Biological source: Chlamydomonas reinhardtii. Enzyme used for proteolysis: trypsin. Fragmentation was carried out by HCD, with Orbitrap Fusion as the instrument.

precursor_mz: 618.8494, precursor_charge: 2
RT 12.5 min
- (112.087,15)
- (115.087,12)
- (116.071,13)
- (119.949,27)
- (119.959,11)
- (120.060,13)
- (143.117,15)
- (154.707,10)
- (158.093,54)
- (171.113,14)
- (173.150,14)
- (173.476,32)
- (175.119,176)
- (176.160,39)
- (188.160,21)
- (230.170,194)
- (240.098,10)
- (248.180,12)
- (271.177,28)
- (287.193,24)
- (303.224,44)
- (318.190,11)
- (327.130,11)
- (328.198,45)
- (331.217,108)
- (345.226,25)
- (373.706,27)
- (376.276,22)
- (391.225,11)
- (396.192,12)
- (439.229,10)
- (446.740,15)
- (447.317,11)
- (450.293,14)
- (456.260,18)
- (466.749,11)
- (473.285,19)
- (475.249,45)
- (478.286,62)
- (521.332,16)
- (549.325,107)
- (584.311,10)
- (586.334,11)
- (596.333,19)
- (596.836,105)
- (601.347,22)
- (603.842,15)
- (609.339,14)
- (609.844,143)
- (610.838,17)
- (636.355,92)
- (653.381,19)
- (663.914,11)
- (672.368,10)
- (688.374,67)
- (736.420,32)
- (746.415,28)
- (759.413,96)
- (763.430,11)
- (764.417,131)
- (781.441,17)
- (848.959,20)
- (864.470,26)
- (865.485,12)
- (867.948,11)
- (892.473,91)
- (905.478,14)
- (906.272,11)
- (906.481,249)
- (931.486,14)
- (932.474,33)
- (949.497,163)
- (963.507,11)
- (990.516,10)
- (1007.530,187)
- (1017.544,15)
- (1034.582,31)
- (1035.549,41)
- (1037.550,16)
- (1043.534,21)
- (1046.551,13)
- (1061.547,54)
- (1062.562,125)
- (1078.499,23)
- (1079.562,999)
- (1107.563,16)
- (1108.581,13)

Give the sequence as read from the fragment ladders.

The precursor is at m/z 618.8494, its charge is 2+, and its neutral mass is 1235.684 Da.

y-ion ladder, read starting at the C-terminus, from H2O plus a proton (19.018):
y1 175.119: +156.101 = R
y3 345.226: +170.107 = maybe A + V, or G + L/I; order not shown
y4 473.285: +128.059 = Q
y5 601.347: +128.062 = Q
y6 688.374: +87.027 = S
y7 759.413: +71.039 = A
y8 906.481: +147.068 = F
From the final y ion to the whole peptide (MH+): 330.21 = T with the terminal +229.16

Reading from the N-terminal end, the b series starts at a proton (1.007):
b1 331.217: +330.210 = T with the terminal +229.16
b2 478.286: +147.069 = F
b3 549.325: +71.039 = A
b4 636.355: +87.030 = S
b5 764.417: +128.062 = Q
b6 892.473: +128.056 = Q
b7 949.497: +57.024 = G
How far from the last b ion to MH+ minus water? 269.18 = maybe L/I + R; order not shown

Given the precursor mass, the b ion at 949.497 and the y ion at 175.119 break bonds that are 113.08 apart: L/I

matched_peptide = [TMT6plex]-TFASQQGLR; calculated_mass = 1235.683 Da. The mass differences alone cannot distinguish L from I.

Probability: 0.99
What each peak is:
m/z 112.087: imm R-NH3
m/z 143.117: internal GL-CO
m/z 158.093: y1-NH3
m/z 171.113: internal GL
m/z 175.119: y1
m/z 230.170: whole tag
m/z 271.177: y2-NH3
m/z 303.224: a1
m/z 328.198: y3-NH3
m/z 331.217: b1
m/z 345.226: y3
m/z 450.293: a2
m/z 456.260: y4-NH3
m/z 473.285: y4
m/z 478.286: b2
m/z 521.332: a3
m/z 549.325: b3
m/z 584.311: y5-NH3
m/z 601.347: y5
m/z 609.844: precursor-H2O++
m/z 636.355: b4
m/z 688.374: y6
m/z 736.420: a5
m/z 759.413: y7
m/z 764.417: b5
m/z 892.473: b6
m/z 906.481: y8
m/z 931.486: b7-H2O
m/z 932.474: b7-NH3
m/z 949.497: b7